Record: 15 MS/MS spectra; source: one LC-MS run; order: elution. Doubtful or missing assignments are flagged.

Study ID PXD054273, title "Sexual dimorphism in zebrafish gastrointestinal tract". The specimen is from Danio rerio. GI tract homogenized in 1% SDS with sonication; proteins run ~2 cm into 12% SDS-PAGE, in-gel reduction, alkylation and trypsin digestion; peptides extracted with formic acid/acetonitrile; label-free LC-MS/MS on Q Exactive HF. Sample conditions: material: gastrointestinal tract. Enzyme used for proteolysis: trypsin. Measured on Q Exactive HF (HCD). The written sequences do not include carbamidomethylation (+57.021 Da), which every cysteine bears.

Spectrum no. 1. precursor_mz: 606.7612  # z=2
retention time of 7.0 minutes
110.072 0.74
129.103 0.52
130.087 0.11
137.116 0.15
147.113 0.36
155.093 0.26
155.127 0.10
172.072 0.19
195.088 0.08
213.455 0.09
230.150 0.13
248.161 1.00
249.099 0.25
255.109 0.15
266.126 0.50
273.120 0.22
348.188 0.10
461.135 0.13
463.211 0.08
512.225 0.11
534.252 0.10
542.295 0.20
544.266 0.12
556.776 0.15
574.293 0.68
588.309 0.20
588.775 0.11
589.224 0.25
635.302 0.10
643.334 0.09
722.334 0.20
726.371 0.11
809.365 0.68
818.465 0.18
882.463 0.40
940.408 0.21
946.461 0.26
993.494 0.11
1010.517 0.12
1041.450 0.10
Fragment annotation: y1 +K (147.113), y3 +SN (348.188), y4 +D (463.211), y5 +A (534.252), y6 +T (635.302), y7 +S (722.334), y8 +S (809.365), y9 +M (940.408), y10 +T (1041.450), b2 +GN (172.072), b3 +T (273.120), y1-H2O (129.103), y1-NH3 (130.087), y10-H2O 2+ (512.225), b3-H2O (255.109)
First choice: GNTMSSTADSNK
Confidence: near certain
PTMs: none | Molecular formula: C45H77N15O22S | Error: -0.8 ppm | Termini: one end was not made by the enzyme

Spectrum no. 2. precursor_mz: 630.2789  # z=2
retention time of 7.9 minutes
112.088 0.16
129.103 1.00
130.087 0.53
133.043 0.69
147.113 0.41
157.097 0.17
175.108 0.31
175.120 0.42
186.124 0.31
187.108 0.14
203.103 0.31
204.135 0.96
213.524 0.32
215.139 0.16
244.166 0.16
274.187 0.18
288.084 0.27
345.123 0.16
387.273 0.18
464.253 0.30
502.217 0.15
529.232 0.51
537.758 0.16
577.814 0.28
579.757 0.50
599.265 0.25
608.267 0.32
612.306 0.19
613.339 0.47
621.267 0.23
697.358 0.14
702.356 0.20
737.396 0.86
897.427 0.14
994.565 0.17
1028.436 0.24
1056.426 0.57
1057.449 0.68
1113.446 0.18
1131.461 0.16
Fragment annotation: y1 +K (147.113), y2 +G (204.135), y6 (737.396), y7 +C (897.427), y8 +C (1057.449), y8 2+ (529.232), y9 2+ +T (579.757), b2 +TT (203.103), b8 (1056.426), b9 +G (1113.446), y1-H2O (129.103), y1-NH3 (130.087), y2-H2O (186.124), y2-NH3 (187.108), b3-H2O (345.123), a2 (175.108), a8 (1028.436), imm(R-NH3) (112.088), imm(C(cam)) (133.043)
First choice: TTCCRTP[Oxidation]YGK
Confidence: toss-up

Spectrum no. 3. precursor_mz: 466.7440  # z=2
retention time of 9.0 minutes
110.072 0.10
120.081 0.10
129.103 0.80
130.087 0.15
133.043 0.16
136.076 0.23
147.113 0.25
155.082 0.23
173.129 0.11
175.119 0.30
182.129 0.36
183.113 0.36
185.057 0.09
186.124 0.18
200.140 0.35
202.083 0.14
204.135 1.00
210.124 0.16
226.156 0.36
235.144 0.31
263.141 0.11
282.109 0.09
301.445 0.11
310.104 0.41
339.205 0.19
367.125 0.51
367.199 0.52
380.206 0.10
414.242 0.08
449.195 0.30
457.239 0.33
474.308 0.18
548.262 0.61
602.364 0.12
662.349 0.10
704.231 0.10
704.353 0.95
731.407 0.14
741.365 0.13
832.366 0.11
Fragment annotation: y1 +R (175.119), y3 +CN (449.195), y4 +V (548.262), y6 +GV (704.353), b2-H2O (210.124), b4-NH3 (367.199), a2 (200.140), prec-H2O 2+ (457.239), imm(C(cam)) (133.043)
First choice: QVGVVCNR via the M+1 peak
Confidence: near certain
PTMs: only the fixed ones | Molecular formula: C37H66N14O12S

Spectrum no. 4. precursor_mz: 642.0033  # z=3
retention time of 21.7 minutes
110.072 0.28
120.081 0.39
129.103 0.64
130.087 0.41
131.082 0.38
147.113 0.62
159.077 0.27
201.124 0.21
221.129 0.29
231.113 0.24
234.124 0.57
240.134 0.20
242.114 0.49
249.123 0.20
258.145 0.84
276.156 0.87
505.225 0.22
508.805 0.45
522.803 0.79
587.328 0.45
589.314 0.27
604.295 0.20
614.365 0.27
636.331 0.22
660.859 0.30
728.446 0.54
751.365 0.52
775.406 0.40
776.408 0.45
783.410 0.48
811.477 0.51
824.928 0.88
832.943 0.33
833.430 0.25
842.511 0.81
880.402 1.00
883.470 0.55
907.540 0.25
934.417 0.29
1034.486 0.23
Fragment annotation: y1 +K (147.113), y2 +E (276.156), y4 +ND (505.225), y5 +V (604.295), y13 2+ (783.410), y14 2+ +V (832.943), y15 2+ +T (883.470), y15 3+ (589.314), b2 +GT (159.077), b6 (614.365), b12 2+ (660.859), b15 2+ +VND (824.928), y1-H2O (129.103), y1-NH3 (130.087), y2-H2O (258.145), b3-H2O (242.114), a2 (131.082), prec-NH3 3+ (636.331), internal TV (201.124), imm(H) (110.072)
First choice: GTTVVRPMLHEVVNDEK
Confidence: likely

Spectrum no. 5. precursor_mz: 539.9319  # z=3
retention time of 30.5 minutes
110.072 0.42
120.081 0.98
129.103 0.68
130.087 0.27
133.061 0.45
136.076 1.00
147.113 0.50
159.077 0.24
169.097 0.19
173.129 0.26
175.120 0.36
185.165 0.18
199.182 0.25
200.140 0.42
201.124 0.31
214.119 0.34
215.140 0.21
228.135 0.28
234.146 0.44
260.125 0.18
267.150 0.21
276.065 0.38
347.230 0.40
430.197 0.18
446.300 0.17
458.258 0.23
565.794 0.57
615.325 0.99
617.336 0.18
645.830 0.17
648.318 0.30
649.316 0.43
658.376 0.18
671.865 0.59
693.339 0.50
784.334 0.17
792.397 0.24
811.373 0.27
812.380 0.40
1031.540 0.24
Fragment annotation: y1 +R (175.120), y9 2+ (565.794), y10 2+ +V (615.325), y11 2+ +I (671.865), b2 +DC (276.065), b11-NH3 2+ (649.316)
First choice: DCIVQLCTARPER
Confidence: very likely
PTMs: only the fixed ones | Molecular formula: C65H112N22O22S2 | Error: -1.5 ppm

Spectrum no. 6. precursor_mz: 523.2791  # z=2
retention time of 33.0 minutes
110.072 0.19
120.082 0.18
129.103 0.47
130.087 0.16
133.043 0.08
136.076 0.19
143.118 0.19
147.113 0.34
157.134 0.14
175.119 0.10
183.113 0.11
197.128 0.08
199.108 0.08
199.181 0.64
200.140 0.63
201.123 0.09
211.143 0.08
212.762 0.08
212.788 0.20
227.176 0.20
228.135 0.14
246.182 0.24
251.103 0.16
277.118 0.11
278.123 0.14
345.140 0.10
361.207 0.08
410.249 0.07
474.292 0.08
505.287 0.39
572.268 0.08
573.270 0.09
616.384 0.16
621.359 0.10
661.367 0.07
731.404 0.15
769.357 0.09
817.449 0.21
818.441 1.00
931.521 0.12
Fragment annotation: y2 +KV (246.182), y3 +D (361.207), y4 +I (474.292), y7 +DAA (731.404), y8 +S (818.441), y9 +L (931.521), b2 +NL (228.135), b6 (572.268), a2 (200.140), internal SDAA (345.140)
First choice: NLSDAAIDKV
Confidence: near certain
PTMs: none | Molecular formula: C44H76N12O17 | Error: -1.4 ppm | Termini: one end was not made by the enzyme

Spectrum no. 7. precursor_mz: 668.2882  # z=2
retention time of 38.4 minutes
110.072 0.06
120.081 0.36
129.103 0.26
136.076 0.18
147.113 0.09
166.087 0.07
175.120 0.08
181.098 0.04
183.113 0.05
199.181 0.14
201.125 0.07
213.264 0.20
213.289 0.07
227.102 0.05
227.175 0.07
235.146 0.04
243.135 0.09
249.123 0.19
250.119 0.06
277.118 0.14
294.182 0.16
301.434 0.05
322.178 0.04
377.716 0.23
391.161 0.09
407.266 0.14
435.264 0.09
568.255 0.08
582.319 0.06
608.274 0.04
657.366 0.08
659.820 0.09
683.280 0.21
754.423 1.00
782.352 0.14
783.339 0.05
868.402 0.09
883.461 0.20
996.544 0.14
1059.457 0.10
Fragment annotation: y1 +K (147.113), y2 +F (294.182), y4 +NC (568.255), y5 +N[Deamidated] (683.280), y6 +V (782.352), y8 +NY (1059.457), b2 +FE (277.118), b3 +N (391.161), y1-H2O (129.103), a2 (249.123), imm(F) (120.081), imm(Y) (136.076)
First choice: FENYVN[Deamidated]NCFK
Confidence: very likely
PTMs: deamidation on N6 | Molecular formula: C60H82N14O19S | Error: +1.3 ppm

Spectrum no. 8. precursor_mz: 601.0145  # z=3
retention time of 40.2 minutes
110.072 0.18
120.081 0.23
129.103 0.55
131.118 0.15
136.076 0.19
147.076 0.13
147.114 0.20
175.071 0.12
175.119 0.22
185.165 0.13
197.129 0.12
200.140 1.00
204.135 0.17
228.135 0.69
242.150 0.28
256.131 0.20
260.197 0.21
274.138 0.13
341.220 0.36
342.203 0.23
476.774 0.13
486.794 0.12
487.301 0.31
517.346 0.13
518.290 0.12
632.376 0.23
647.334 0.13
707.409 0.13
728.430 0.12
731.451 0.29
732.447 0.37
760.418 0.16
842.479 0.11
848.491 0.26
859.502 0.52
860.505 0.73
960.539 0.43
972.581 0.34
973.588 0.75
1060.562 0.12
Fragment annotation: y1 +K (147.114), y2 +G (204.135), y8 (848.491), y10 +PD (1060.562), y13 2+ +KPK (707.409), b2 +SS (175.071), b3 +V (274.138), b9 2+ (476.774), y1-H2O (129.103), b3-H2O (256.131), a2 (147.076), imm(F) (120.081)
First choice: SSVLKPKPDPSTLVFGK via the M+1 peak
Confidence: very likely
PTMs: none | Molecular formula: C83H138N20O24

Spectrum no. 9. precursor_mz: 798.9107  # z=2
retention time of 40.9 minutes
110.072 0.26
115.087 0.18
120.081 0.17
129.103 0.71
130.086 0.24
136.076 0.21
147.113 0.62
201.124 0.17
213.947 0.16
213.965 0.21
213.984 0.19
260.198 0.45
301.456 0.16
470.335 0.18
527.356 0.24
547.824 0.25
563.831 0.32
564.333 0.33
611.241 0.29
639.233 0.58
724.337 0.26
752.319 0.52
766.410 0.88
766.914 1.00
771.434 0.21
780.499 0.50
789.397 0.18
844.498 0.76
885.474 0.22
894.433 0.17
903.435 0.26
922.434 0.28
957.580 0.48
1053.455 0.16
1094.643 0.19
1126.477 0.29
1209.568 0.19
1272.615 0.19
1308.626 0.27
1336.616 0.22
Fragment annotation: y1 +K (147.113), y2 +I (260.198), y4 +PI (470.335), y5 +G (527.356), y8 +GIM[Oxidation] (844.498), y9 +L (957.580), y10 +H (1094.643), y10 2+ (547.824), b6 (639.233), b7 +L (752.319), b9 +GI (922.434), b11 +M[Oxidation]G (1126.477), b13 +PI (1336.616), y1-H2O (129.103), y1-NH3 (130.086), y8-CH4SO (780.499), b13-CH4SO (1272.615), a6 (611.241), a9 (894.433), a13 (1308.626), prec-CH4SO 2+ (766.410), prec-H2O 2+ (789.397), imm(H) (110.072), prec-CH4SO 2+ 13C (766.914)
First choice: GADEEHLGIM[Oxidation]GPIIK via the M+1 peak
Confidence: near certain
PTMs: oxidation on M10 | Molecular formula: C69H114N18O23S

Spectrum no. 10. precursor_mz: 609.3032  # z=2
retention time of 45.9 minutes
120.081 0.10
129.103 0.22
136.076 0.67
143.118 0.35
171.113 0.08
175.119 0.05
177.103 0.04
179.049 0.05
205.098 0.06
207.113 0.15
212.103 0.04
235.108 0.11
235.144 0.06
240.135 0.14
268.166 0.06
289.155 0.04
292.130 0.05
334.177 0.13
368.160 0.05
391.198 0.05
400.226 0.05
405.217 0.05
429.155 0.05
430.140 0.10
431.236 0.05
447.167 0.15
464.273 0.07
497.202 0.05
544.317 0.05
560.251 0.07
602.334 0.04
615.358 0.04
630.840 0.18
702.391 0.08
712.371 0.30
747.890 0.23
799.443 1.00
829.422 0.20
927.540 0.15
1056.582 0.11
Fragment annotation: y1 +C (179.049), y4 +PNG (447.167), y5 +L (560.251), b3 +YVQ (391.198), y4-H2O (429.155), y4-NH3 (430.140), a2 (235.144), internal PVA (268.166), imm(Y) (136.076)
First choice: YVQPVALPNGC
Confidence: very likely
PTMs: only the fixed ones | Molecular formula: C54H84N14O16S | Error: +0.7 ppm | Termini: one end was not made by the enzyme

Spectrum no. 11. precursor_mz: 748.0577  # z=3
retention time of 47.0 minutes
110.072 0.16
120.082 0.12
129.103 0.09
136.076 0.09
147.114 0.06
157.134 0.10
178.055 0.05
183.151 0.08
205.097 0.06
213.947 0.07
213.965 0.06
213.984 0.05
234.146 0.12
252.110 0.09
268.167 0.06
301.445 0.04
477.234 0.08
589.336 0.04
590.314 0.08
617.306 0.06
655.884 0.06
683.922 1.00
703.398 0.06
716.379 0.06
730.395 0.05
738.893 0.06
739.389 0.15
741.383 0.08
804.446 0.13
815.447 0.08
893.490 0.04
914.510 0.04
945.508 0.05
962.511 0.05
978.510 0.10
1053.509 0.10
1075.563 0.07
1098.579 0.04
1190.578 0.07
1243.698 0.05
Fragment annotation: y1 +K (147.114), y2 +S (234.146), y5 +HVM[Oxidation] (617.306), y6 +V (716.379), y7 +V (815.447), y8 +Y (978.510), b9 (893.490), b10 +C (1053.509), y1-H2O (129.103), y8-CH4SO (914.510), b3-H2O (268.167), a2 (157.134), imm(H) (110.072), imm(Y) (136.076)
First choice: AITIAHATNCPLYVVHVM[Oxidation]SK via the M+1 peak
Confidence: very likely
PTMs: oxidation on M18 | Molecular formula: C99H161N27O28S2

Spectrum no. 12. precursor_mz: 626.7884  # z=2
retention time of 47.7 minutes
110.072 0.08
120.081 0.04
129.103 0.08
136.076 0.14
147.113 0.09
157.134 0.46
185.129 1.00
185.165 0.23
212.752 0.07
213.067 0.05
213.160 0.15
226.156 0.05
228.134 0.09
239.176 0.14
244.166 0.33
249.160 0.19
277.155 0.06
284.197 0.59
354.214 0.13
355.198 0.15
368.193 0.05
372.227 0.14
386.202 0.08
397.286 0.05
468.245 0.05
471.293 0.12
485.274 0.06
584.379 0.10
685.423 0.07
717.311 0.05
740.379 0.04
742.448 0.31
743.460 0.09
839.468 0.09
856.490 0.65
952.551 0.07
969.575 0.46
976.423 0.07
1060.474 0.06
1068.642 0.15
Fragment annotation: y6 (717.311), y8 +MQ (976.423), b2 +YI (277.155), a2 (249.160), imm(H) (110.072), imm(Y) (136.076)
First choice: YIMQYVSDHP
Confidence: long shot

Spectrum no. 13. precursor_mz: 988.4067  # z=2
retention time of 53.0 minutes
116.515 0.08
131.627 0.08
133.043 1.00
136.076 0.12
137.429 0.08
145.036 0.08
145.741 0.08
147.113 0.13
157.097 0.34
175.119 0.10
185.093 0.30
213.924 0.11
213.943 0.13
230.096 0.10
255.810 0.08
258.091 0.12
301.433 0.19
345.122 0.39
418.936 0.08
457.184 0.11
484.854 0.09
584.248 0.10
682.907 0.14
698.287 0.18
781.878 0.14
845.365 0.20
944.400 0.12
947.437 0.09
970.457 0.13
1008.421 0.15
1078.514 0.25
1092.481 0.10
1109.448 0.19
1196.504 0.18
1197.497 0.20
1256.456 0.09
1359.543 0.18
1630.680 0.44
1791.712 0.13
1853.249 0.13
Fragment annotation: y1 +K (147.113), y4 +NCY (584.248), y5 +N (698.287), y6 +F (845.365), y7 +Y (1008.421), y9 +ST (1196.504), y10 +Y (1359.543), y13 +PSS (1630.680), y15 2+ +PC (944.400), b2 +SP (185.093), b3 +C (345.122), a2 (157.097), internal PC-CO (230.096), internal PC (258.091), imm(C(cam)) (133.043), imm(Y) (136.076), y9 13C (1197.497)
First choice: SPCPSSYSTYFNNCYK via the M+1 peak
Confidence: near certain
PTMs: only the fixed ones | Molecular formula: C86H119N21O29S2

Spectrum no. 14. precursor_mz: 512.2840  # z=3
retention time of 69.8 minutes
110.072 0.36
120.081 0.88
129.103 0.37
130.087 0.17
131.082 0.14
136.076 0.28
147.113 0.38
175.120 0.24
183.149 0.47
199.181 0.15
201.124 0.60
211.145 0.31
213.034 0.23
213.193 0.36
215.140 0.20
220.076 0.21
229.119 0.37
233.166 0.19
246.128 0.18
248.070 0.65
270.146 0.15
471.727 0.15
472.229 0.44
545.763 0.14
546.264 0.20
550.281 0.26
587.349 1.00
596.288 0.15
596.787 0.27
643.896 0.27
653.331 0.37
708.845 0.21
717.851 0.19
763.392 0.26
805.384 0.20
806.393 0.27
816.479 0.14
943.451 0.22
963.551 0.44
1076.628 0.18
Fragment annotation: y1 +K (147.113), y7 (816.479), y8 +F (963.551), y9 +L (1076.628), y10 2+ +P (587.349), y11 2+ +L (643.896), b2 +SC (248.070), y1-H2O (129.103), y1-NH3 (130.087), a2 (220.076), imm(F) (120.081)
First choice: SCLPLFDKAELLK via the M+1 peak
Confidence: near certain
PTMs: only the fixed ones | Molecular formula: C70H116N16O20S

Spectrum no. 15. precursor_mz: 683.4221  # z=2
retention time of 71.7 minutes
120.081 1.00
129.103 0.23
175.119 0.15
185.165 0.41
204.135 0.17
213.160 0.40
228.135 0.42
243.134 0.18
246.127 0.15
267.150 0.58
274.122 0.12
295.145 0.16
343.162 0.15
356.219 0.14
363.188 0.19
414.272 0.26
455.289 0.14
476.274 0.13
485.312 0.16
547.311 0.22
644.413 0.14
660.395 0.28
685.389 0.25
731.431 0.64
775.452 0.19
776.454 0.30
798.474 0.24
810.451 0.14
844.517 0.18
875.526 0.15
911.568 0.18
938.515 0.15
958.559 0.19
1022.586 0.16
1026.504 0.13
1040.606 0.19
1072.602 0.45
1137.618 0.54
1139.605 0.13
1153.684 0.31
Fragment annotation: nothing assigned
First choice: unidentified